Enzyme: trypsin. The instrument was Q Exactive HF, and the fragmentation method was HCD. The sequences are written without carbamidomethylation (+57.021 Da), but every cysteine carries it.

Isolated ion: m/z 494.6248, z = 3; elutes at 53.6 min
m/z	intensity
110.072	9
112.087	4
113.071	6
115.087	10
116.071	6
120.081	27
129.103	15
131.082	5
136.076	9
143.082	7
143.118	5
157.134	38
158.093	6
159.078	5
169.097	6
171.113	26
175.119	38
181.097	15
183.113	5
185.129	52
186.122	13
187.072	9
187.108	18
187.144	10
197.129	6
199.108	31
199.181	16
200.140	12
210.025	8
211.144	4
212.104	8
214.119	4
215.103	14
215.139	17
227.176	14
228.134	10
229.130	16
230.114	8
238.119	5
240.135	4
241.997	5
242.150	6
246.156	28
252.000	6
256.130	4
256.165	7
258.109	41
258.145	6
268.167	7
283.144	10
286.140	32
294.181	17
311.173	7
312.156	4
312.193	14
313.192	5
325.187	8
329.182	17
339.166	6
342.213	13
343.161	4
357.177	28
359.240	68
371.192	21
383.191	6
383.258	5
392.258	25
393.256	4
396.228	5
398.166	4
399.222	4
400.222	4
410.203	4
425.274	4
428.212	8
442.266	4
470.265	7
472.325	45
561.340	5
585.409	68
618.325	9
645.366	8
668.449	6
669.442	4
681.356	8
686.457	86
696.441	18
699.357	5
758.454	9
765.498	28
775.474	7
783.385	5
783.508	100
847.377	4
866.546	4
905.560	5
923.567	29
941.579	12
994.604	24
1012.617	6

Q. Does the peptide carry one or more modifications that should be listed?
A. No, none to report.

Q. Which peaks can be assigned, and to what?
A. 175.119: y1+ +R | 246.156: y2+ +A | 359.240: y3+ +L | 472.325: y4+ +I | 585.409: y5+ +I | 686.457: y6+ +T | 783.508: y7+ +P | 392.258: y7++ | 941.579: y9+ +GT | 1012.617: y10+ +A | 185.129: b2+ +LA | 256.165: b3+ +A | 371.192: b4+ +D | 470.265: b5+ +V | 158.093: y1-NH3+ | 229.130: y2-NH3+ | 342.213: y3-NH3+ | 668.449: y6-H2O+ | 765.498: y7-H2O+ | 866.546: y8-H2O+ | 923.567: y9-H2O+ | 994.604: y10-H2O+ | 681.356: b8-H2O+ | 157.134: a2+ | 442.266: a5+ | 115.087: int. AA-CO | 131.082: int. GT-CO | 143.082: int. AA | 143.118: int. VA-CO | 159.078: int. GT | 171.113: int. VA | 181.097: int. TP-H2O | 187.072: int. AD | 187.108: int. DV-CO | 187.144: int. TI-CO | 197.129: int. TI-H2O | 199.108: int. TP | 199.181: int. II-CO | 212.104: int. AGT-H2O | 215.103: int. DV | 215.139: int. TI | 227.176: int. II | 228.134: int. VAG | 230.114: int. AGT | 238.119: int. GTP-H2O | 256.130: int. GTP | 258.109: int. AAD | 286.140: int. ADV | 294.181: int. PTI-H2O | 312.193: int. PTI | 329.182: int. VAGT | 343.161: int. DVAG | 357.177: int. AADV | 425.274: int. PTII | 112.087: immonium R-NH3

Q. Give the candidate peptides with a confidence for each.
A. LAADVAGTPTIILAR, 99%

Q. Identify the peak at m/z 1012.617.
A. m/z 1012.617 corresponds to y10+, i.e. the last 10 residues (AGTPTIILAR), charge 1+.